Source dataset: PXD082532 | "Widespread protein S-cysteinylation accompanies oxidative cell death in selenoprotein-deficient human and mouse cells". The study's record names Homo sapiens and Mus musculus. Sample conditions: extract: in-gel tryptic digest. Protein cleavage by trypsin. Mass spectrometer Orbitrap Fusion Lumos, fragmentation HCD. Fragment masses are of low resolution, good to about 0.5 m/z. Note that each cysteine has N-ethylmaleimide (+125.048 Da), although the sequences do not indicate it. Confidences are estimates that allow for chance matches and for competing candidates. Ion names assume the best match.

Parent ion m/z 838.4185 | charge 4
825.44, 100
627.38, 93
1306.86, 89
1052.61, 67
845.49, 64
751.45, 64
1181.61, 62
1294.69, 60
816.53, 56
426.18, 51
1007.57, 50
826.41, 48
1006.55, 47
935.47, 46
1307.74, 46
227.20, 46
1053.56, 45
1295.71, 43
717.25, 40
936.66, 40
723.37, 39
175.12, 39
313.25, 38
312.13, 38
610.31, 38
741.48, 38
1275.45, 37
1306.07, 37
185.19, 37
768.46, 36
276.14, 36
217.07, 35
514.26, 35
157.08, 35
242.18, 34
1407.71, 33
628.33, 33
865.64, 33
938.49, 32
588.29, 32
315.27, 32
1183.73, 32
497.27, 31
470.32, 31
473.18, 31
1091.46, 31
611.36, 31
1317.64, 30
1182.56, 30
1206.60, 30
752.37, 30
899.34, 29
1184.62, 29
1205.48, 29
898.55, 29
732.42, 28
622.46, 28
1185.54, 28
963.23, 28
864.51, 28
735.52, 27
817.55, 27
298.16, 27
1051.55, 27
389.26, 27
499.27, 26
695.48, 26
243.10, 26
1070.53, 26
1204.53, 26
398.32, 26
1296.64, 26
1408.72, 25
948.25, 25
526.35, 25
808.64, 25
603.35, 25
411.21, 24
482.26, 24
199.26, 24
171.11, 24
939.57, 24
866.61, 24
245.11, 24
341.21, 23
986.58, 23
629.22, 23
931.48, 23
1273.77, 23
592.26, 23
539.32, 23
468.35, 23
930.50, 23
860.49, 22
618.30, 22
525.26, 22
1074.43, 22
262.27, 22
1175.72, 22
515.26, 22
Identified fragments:
ion	m/z
y1	175.12
y2	312.13
y3	411.21
y4	525.26
y6	768.46
y7	825.44
y8	938.49
y9	1052.61
y10	1181.61
y11	1294.69
y12	1407.71
y15++	898.55
y16++	948.25
y21++	1306.07
b2	185.19
b3	313.25
b5	514.26
b6	627.38
b6 iso1	628.33
y7 iso1	826.41
y8 iso1	939.57
y9 iso1	1053.56
y10 iso1	1182.56
y11 iso1	1295.71
y12 iso1	1408.72
Peptide candidates:
  ALQSNIIPFCDEVM[Oxidation]QLLLENLGNENVHR - weak
  ALQSNILPFCDEVM[Oxidation]QLLLENLGNENVHR - weak
The sequence fits with Ile and with Leu.
Neutral mass: 3349.645 Da